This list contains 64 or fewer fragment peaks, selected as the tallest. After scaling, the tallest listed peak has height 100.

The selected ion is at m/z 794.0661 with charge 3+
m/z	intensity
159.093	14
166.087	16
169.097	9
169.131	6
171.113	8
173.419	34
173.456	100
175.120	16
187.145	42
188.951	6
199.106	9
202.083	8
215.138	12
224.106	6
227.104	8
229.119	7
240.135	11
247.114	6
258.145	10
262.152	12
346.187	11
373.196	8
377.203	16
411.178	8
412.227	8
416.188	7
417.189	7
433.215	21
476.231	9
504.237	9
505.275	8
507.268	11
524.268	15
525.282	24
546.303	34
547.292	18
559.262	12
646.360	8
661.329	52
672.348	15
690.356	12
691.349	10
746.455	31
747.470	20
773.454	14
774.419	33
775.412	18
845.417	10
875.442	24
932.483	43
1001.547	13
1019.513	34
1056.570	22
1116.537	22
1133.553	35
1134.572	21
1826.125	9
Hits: {"TIGM[+15.9949]SALQGTTGLNSGTIDLSGNR": "99%"}
Modified residues: oxidation on M4
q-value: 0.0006
From protein: Autotransporter beta-domain protein (HMPREF0397_1283, D5RDJ8)
Location: 774-797
Taxon: Fusobacterium nucleatum
Assigned peaks: internal-IG (171.113), y(1) (175.120), a(2) (187.145), internal-NS (202.083), b(2) (215.138), internal-ID (229.119), internal-LSG-H2O (240.135), internal-LSG (258.145), y(3) (346.187), y(4)-NH3 (416.188), y(4) (433.215), y(5) (546.303), b(6)-H2O (559.262), y(6) (661.329), b(7)-H2O (672.348), b(7) (690.356), y(7) (774.419), b(9) (875.442), y(9) (932.483), y(10) (1019.513), b(12)-H2O (1116.537), y(11) (1133.553), b(12) (1134.572)

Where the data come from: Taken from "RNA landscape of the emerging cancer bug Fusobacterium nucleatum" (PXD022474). The material is from Fusobacterium nucleatum subsp. nucleatum ATCC 23726. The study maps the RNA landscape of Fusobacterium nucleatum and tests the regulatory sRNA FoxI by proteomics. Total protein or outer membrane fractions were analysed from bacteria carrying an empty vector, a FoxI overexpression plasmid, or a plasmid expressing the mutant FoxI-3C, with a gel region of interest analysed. Experimental condition: strain: ATCC 23726. Protease used: trypsin. Instrument: Orbitrap Fusion, HCD.